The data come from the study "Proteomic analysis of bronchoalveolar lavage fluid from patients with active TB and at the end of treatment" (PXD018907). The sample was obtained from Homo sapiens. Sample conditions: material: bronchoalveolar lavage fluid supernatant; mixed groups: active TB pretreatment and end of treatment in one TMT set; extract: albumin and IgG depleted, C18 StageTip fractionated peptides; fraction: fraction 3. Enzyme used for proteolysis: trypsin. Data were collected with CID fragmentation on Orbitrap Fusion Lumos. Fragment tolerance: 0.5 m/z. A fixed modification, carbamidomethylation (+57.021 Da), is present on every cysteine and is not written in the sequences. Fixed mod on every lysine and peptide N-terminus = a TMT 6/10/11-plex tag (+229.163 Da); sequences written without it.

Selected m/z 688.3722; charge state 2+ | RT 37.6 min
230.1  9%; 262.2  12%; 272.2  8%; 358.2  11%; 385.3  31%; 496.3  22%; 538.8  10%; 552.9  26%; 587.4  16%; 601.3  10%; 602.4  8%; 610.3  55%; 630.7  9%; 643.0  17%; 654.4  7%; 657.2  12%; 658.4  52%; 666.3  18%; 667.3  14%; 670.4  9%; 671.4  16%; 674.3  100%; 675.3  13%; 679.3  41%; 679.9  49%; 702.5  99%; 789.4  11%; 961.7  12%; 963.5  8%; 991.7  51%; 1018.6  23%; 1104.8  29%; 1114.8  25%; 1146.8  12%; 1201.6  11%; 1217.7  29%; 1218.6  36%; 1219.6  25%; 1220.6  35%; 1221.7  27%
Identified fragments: 262.2 = y2 +SR; 961.7 = y9; 1018.6 = y10 +G; 358.2 = b1 +Q; 1114.8 = b9; 1201.6 = b10 +S; 789.4 = y7-H2O; 654.4 = a5; 679.3 = prec-H2O++
Best candidate: QGPGLTTTESR
Assignment confidence: moderate, 65%
Other candidates: another sequence or form (very weak, 35%)
Observed mass: 1374.730 Da